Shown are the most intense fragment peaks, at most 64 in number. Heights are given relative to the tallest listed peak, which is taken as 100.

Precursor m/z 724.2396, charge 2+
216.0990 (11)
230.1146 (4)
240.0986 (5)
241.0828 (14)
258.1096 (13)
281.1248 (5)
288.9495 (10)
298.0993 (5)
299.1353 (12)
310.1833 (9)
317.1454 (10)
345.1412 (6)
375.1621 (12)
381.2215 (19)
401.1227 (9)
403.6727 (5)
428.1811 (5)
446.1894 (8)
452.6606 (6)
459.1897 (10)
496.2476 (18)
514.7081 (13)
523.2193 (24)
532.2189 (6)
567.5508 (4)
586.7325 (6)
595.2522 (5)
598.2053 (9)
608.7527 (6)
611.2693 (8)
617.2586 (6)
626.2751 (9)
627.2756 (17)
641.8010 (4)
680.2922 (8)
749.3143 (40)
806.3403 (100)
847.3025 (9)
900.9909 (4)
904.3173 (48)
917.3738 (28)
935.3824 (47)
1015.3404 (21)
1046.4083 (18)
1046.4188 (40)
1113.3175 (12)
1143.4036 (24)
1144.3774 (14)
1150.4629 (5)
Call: TSQEGS[Phospho]S[Phospho]DDAER[Label:13C(6)], 0.99
Elemental formula: C41[13C]6H78N16O32P2
Intensity explained: 24%
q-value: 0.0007
Protein: Transcriptional regulator ATRX (ATRX, P46100)
Position in protein: 870-881
Measured neutral mass: 1446.465 Da
Order not shown by the fragments: T1-Q3, G5-S7, E11-R12
Ions assigned:
299.1353: b(3)-H2O+
310.1833: y(2)+
317.1454: b(3)+
345.1412: int. SQE
381.2215: y(3)+
428.1811: b(4)-H2O+
446.1894: b(4)+
452.6606: y(8)-H3PO4++
496.2476: y(4)+
611.2693: y(5)+
680.2922: y(6)-H3PO4+
847.3025: y(7)-H3PO4+
904.3173: y(8)-H3PO4+
1113.3175: y(9)-H2O+

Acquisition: The analysed material came from Homo sapiens. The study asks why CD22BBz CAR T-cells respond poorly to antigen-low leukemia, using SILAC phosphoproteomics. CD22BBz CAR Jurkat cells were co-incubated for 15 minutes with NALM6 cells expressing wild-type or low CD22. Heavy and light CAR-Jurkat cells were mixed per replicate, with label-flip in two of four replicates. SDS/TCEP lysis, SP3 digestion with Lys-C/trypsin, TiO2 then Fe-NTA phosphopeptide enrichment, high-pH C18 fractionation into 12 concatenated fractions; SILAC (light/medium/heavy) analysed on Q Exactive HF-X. Digested with trypsin. Mass spectrometer: Q Exactive HF-X. Multiply charged fragments may be listed at their singly charged m/z, since the data were charge-deconvoluted.